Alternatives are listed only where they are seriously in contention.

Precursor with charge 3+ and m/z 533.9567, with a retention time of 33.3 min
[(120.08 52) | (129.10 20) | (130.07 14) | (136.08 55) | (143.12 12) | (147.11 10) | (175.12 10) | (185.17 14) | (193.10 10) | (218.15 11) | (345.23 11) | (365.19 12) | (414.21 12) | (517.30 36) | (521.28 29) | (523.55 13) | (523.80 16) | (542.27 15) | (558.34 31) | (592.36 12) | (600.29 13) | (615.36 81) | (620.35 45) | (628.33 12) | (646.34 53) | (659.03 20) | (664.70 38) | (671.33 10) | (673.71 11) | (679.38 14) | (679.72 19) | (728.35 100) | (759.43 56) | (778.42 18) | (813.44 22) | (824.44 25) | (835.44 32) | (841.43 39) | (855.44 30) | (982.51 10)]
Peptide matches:
- RQEWAGILEGELAK (confident)
Calculated mass: 1598.8417 Da
Precursor mass error: +4.1 ppm
Matched intensity: 38%
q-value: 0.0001
Neutral mass: 1598.848 Da
Fragment assignments: 129.10 = y(1)-H2O | 147.11 = y(1) | 218.15 = y(2) | 414.21 = b(3) | 517.30 = y(5) | 600.29 = b(4) | 628.33 = y(6)-H2O | 646.34 = y(6) | 671.33 = b(5) | 728.35 = b(6) | 759.43 = y(7) | 813.44 = a(7) | 841.43 = b(7)
Probably co-isolated: HGGIVGVFGYGGGVIGR (3+, m/z 534.63): 175.12 = y(1) | 345.23 = y(3) | 365.19 = b(4) | 521.28 = b(6) | 558.34 = y(6) | 615.36 = y(7) | 620.35 = b(7) | 778.42 = y(8) | 824.44 = b(9) | 835.44 = y(9) | 982.51 = y(10)

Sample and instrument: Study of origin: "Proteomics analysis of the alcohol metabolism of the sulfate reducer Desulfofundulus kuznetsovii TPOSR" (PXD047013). The specimen is from Desulfofundulus sp. TPOSR. Conditions of this sample: strain: TPOSR (DSM 110707); genome: GCF_011393055.1; material: cells; treatment: lactate (20 mM) as electron donor; time: mid-exponential phase. Proteolysis was carried out with trypsin. Tandem mass spectra were obtained on Orbitrap Exploris 480 by means of HCD fragmentation.